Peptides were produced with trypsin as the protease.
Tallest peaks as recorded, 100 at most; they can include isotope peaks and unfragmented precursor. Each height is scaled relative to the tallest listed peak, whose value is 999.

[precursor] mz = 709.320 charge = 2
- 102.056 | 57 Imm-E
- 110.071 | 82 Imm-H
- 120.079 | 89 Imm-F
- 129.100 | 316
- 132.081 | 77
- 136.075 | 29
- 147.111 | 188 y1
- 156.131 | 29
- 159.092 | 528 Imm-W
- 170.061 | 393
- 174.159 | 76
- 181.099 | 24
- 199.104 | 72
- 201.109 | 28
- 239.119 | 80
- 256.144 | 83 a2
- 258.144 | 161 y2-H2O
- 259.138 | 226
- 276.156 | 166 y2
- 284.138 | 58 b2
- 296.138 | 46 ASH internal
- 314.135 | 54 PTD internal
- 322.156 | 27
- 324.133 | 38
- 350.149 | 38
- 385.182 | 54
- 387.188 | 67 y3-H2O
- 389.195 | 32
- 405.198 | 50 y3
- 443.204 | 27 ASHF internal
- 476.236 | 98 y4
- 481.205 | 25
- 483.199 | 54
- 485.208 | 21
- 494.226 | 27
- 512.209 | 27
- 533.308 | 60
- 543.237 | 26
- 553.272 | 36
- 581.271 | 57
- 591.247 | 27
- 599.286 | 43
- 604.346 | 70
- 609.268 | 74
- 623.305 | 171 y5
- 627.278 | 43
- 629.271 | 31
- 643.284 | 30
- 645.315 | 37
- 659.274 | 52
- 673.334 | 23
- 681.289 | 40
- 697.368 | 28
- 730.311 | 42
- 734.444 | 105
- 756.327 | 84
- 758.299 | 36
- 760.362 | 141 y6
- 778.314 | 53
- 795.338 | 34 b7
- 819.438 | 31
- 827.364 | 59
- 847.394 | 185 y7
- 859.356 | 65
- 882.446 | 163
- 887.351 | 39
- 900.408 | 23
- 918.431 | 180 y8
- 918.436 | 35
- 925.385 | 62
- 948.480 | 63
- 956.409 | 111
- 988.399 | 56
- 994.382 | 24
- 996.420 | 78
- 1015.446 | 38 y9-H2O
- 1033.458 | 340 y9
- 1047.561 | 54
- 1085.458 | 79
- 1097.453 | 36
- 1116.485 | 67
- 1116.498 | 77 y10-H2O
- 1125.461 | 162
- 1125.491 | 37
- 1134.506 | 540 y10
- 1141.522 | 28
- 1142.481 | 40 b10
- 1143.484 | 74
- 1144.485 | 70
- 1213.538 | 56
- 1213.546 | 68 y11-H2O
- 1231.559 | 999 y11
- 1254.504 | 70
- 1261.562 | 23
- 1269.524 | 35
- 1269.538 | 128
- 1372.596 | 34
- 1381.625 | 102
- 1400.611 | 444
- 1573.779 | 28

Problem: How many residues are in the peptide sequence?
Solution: 12 residues in total.

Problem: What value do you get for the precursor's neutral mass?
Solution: 1416.625 Da, from (m/z − 1.00728) × 2.

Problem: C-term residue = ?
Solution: K, that is, lysine.

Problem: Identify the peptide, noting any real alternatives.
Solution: WPTDASHFAEEK (prob. 99%)